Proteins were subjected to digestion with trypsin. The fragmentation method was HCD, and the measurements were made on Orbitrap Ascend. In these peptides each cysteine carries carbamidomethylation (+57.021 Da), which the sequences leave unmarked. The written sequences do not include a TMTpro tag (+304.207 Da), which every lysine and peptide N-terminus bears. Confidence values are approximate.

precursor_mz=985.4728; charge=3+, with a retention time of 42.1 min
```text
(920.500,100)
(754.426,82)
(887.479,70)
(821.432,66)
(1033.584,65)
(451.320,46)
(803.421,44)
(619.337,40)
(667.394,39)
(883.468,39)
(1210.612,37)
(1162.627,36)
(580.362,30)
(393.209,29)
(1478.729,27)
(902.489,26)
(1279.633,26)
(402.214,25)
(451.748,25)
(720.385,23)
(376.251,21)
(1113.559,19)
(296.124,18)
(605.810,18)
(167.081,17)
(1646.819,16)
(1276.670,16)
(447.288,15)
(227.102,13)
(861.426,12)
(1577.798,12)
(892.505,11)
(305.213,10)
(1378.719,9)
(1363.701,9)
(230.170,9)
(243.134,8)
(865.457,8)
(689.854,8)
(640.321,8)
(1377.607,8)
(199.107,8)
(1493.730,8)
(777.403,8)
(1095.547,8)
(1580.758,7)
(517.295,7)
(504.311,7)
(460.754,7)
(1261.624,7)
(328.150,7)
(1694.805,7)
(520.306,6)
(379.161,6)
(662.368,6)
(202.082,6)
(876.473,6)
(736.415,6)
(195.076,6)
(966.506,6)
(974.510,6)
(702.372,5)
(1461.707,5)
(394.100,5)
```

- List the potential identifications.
  AAGDTTVIENSDVS[Phospho]PETESSEK
Reliability: 99%
Lower-ranked matches: none

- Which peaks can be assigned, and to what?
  [(451.320, "y1"), (580.362, "y2"), (667.394, "y3"), (754.426, "y4"), (883.468, "y5"), (1113.559, "y7"), (1210.612, "y8"), (605.810, "y8²⁺"), (1377.607, "y9"), (376.251, "b1"), (447.288, "b2"), (504.311, "b3"), (619.337, "b4"), (720.385, "b5"), (821.432, "b6"), (920.500, "b7"), (1033.584, "b8"), (1162.627, "b9"), (1276.670, "b10"), (1363.701, "b11"), (1478.729, "b12"), (1577.798, "b13"), (736.415, "y4-H2O"), (865.457, "y5-H2O"), (966.506, "y6-H2O"), (1095.547, "y7-H2O"), (1279.633, "y9-H3PO4"), (640.321, "y9-H3PO4²⁺"), (689.854, "y10-H3PO4²⁺"), (1493.730, "y11-H3PO4"), (1580.758, "y12-H3PO4"), (1694.805, "y13-H3PO4"), (702.372, "b5-H2O"), (803.421, "b6-H2O"), (902.489, "b7-H2O"), (1461.707, "b12-NH3"), (1646.819, "b14-H3PO4"), (892.505, "a7"), (199.107, "int. PE-CO"), (202.082, "int. NS"), (227.102, "int. PE"), (243.134, "int. IE"), (328.150, "int. PET"), (394.100, "int. S[Phospho]PE"), (305.213, "whole tag")]